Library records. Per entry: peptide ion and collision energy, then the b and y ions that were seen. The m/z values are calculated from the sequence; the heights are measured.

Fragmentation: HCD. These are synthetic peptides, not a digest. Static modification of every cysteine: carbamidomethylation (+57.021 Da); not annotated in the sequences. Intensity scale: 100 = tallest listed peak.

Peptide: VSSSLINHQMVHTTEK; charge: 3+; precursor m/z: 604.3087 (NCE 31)
147.113 9 y1
187.108 24 b2
377.203 10 y3
478.251 17 y4
555.772 13 y9 2+
612.793 17 y10 2+
615.310 14 y5
669.335 21 y11 2+
714.378 7 y6
725.877 15 y12 2+
769.393 27 y13 2+
812.909 67 y14 2+
845.419 8 y7
856.425 100 y15 2+
973.477 11 y8
1110.536 9 y9
1224.579 10 y10

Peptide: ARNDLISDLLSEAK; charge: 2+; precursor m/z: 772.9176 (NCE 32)
147.113 40 y1
218.150 90 y2
228.146 6 b2
342.188 8 b3
347.193 18 y3
385.711 2 b7 2+
434.225 59 y4
443.225 23 b8 2+
457.215 35 b4
499.767 24 b9 2+
547.309 17 y5
556.309 8 b10 2+
570.299 18 b5
599.825 9 b11 2+
660.393 31 y6
664.346 3 b12 2+
683.383 29 b6
699.865 2 b13 2+
770.416 10 b7
775.420 6 y7
862.452 19 y8
885.442 100 b8
975.536 9 y9
998.527 59 b9
1088.620 13 y10
1111.611 43 b10
1198.643 18 b11
1203.647 3 y11
1317.690 6 y12
1327.685 52 b12
1398.722 27 b13

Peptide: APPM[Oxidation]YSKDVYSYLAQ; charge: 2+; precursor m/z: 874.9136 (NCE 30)
147.076 95 y1
169.097 41 b2
218.114 100 y2
266.150 5 b3
331.198 16 y3
413.185 11 b4
453.705 2 b8 2+
494.261 6 y4
503.239 3 b9 2+
543.777 1 y9 2+
576.249 14 b5
581.293 4 y5
584.771 6 b10 2+
587.293 1 y10 2+
628.287 12 b11 2+
663.281 7 b6
668.825 3 y11 2+
709.818 15 b12 2+
742.342 1 y12 2+
744.356 4 y6
766.361 9 b13 2+
790.869 1 y13 2+
791.376 5 b7
801.879 2 b14 2+
839.395 7 y14 2+
906.403 9 b8
1005.471 13 b9
1086.547 2 y9
1168.534 10 b10
1173.579 3 y10
1255.566 9 b11
1336.642 4 y11
1418.630 11 b12
1531.714 6 b13
1580.730 8 y13
1602.751 3 b14

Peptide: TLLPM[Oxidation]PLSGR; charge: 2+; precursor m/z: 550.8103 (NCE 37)
175.119 4 y1
215.139 65 b2
232.140 2 y2
265.158 5 y5 2+
319.172 5 y3
328.223 2 b3
338.676 4 y6 2+
387.202 33 y7 2+
425.276 1 b4
432.257 4 y4
443.744 2 y8 2+
529.309 100 y5
676.345 10 y6
773.397 40 y7
886.482 4 y8

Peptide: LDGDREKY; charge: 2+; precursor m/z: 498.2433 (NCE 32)
182.081 73 y1
229.118 15 b2
384.188 30 y6 2+
441.701 14 y7 2+
557.268 14 b5
595.320 12 y4
767.368 83 y6
814.405 24 b7
882.395 100 y7